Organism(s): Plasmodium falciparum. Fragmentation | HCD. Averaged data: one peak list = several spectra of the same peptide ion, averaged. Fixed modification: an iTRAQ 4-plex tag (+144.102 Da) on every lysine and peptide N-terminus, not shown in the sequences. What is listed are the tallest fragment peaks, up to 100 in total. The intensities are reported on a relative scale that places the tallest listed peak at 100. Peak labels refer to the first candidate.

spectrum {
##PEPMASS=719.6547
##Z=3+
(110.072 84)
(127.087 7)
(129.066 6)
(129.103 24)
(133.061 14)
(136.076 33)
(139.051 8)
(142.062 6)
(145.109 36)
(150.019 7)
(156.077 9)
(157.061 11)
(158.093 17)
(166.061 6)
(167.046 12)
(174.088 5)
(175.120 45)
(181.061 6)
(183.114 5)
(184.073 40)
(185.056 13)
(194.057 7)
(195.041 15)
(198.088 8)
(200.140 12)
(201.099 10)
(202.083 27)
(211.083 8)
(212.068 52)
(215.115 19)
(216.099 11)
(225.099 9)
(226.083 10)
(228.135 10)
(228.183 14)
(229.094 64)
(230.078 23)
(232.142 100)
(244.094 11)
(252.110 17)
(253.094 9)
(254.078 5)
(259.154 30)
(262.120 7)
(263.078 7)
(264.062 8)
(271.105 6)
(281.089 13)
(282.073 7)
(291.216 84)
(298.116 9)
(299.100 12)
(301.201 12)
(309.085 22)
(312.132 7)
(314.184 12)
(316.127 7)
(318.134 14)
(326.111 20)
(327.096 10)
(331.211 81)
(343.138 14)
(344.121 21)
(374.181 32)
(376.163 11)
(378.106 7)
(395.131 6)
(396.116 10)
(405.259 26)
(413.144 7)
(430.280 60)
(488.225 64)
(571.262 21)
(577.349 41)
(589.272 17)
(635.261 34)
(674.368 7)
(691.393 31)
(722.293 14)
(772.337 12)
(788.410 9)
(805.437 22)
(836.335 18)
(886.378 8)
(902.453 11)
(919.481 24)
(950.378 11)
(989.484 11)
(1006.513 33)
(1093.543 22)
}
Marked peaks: y2 232.142 | y3 331.211 | internal NN 229.094 | b3 488.225 | y4 430.280 | y1 175.120 | y5 577.349 | internal SN-H2O 184.073 | tag ion 145.109 | b4 635.261 | y9 1006.513 | b2 374.181 | y6 691.393 | b1 259.154 | internal SN 202.083 | y8 919.481 | internal DN 230.078 | y7 805.437 | y10 1093.543 | b4-CH4SO 571.262 | y2-NH3 215.115 | b6 836.335 | y1-NH3 158.093 | b5 722.293 | internal NNN 343.138 | b6-CH4SO 772.337 | y3-NH3 314.184 | y8-NH3 902.453 | internal NNF 376.163 | b7 950.378 | y9-NH3 989.484 | internal NN-CO 201.099 | internal SNN-H2O 298.116 | y7-NH3 788.410 | b7-CH4SO 886.378 | internal NF 262.120 | y6-NH3 674.368 | internal SNN 316.127 | internal SN-CO 174.088
Peptide call: NDNM[+15.9949]SNNNSSNNNFVVGR - near certain, 99%
Modifications: oxidation on M4; Share of listed intensity explained: 58%; Bond coverage: 17 of 17